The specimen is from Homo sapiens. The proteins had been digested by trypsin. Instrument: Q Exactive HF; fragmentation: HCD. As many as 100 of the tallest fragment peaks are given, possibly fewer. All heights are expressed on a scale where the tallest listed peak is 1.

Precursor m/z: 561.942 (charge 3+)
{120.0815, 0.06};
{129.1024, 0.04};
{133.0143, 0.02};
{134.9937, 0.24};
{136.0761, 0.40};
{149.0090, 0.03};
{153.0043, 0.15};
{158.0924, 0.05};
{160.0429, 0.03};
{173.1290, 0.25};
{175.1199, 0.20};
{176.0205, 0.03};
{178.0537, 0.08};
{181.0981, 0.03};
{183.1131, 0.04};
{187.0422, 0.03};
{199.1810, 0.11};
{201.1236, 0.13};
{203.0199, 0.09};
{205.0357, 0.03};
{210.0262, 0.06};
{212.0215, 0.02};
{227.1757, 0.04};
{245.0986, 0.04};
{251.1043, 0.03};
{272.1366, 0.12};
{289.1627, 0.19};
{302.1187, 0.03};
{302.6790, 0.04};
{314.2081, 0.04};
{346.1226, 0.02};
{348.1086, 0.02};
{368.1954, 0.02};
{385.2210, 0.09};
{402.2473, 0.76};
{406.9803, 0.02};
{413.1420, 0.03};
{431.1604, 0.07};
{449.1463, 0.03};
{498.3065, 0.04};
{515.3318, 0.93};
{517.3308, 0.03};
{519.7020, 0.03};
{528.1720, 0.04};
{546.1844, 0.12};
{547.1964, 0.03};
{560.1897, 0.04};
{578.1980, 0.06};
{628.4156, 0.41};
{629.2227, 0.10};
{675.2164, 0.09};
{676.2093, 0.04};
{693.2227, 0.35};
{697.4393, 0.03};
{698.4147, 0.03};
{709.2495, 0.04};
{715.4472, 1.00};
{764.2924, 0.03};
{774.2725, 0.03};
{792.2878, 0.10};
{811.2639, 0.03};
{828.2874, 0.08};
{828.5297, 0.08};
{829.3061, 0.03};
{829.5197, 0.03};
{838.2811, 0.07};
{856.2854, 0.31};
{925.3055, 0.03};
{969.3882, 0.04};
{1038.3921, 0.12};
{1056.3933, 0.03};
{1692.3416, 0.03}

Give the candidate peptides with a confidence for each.
1. M(ox)PCTEDYLSLILNR, very likely
2. MP(ox)CTEDYLSLILNR, long shot
The fragments leave the site open.

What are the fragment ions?
imm Y 136.0761
y1-NH3 158.0924
internal-LS-CO 173.1290
y1 175.1199
b2-CH4SO 181.0981
internal-LS-H2O 183.1131
internal-LI-CO 199.1810
internal-LS 201.1236
internal-LI 227.1757
b2 245.0986
y2-NH3 272.1366
y2 289.1627
internal-PCT 302.1187
internal-LSL 314.2081
internal-TED 346.1226
b3 348.1086
y3-NH3 385.2210
y3 402.2473
internal-PCTE 431.1604
b4 449.1463
y4-NH3 498.3065
y4 515.3318
internal-PCTED 546.1844
b5-H2O 560.1897
b5 578.1980
y5 628.4156
b6-CH4SO 629.2227
b6-H2O 675.2164
b6 693.2227
y6-H2O 697.4393
y6-NH3 698.4147
internal-PCTEDY 709.2495
y6 715.4472
b7-CH4SO 792.2878
a7 828.2874
y7 828.5297
b7-H2O 838.2811
b7 856.2854
b8 969.3882
b9-H2O 1038.3921
b9 1056.3933